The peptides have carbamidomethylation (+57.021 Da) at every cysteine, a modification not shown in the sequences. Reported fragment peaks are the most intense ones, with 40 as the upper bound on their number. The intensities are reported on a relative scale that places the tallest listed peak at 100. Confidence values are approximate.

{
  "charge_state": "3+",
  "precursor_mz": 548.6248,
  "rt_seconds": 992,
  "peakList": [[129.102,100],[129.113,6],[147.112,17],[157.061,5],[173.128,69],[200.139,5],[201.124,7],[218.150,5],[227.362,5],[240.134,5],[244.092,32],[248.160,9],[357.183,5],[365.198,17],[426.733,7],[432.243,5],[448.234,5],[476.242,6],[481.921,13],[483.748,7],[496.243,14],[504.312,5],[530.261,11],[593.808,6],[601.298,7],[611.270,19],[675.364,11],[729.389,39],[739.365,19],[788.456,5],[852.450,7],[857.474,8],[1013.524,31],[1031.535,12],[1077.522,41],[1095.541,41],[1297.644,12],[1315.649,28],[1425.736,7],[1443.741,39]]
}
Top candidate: TVKEEAEKPEREAK - 99%
Formula: C69H118N20O26; Mass error: -0.0 ppm; Bonds covered: 7 of 13; Source protein: Glucosidase 2 subunit beta (PRKCSH, P14314); Location: 178-191; Organism: Homo sapiens
Annotation: y1-H2O at 129.10, R immonium at 129.11, y1 at 147.11, a2 at 173.13, y2-H2O at 200.14, b2 at 201.12, y2 at 218.15, y6++ at 365.20, y12+++ at 481.92, y10++ at 593.81, y6 at 729.39, y7 at 857.47, y11-H2O at 1297.64, y11 at 1315.65, y12-H2O at 1425.74, y12 at 1443.74

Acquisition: Sample: Homo sapiens. Conditions of this sample: strain: ARPE-19; material: late endosomes; genotype: wild type. Proteins were digested with trypsin. The measurements were made on Q Exactive HF.